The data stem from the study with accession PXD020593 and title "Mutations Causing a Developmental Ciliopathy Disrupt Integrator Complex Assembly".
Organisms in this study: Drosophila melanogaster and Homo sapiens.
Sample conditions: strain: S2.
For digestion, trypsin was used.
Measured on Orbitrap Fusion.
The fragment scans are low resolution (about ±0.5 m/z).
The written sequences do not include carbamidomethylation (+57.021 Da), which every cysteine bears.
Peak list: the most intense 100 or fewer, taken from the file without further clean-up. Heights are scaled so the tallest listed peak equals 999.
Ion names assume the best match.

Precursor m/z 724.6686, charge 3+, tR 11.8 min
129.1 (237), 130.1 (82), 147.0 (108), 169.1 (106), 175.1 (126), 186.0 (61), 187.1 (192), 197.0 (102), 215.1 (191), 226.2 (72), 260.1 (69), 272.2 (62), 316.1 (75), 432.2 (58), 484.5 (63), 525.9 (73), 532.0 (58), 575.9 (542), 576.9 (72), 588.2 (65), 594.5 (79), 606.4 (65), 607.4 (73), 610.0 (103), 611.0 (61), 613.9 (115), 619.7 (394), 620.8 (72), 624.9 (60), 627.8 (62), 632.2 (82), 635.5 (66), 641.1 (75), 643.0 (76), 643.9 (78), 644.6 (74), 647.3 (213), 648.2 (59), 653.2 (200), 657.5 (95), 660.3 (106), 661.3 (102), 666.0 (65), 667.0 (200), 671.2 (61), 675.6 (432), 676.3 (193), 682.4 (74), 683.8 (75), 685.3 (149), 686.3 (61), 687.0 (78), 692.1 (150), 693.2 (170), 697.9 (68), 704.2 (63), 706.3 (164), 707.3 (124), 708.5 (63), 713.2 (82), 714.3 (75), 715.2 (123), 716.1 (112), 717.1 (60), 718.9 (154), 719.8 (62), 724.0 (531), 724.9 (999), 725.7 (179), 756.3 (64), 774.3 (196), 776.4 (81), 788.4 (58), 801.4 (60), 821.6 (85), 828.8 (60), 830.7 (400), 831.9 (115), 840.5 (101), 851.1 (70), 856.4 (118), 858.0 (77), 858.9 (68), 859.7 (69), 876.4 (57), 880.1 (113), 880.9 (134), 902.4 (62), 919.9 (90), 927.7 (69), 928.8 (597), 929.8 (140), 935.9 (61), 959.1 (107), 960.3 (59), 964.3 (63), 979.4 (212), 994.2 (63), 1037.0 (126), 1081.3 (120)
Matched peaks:
  175.1 y1
  706.3 y8
  1081.3 y12
  610.0 y13++
  653.2 y14++
  774.3 y16++
  830.7 y17++
  928.8 y19++
  979.4 y20++
  1037.0 y21++
  215.1 b2
  316.1 b3
  197.0 b2-H2O
  187.1 a2
  619.7 y19+++ or y7
  718.9 precursor-H2O+++
Matches:
1) VDTPVLNQSHSSSNSSGGGGER (prob. 99%)
Modified residues: none
Elemental formula: C85H138N30O37
Calculated monoisotopic mass: 2170.9839 Da
Precursor error: +0.0 ppm
Bond coverage: 10 of 21
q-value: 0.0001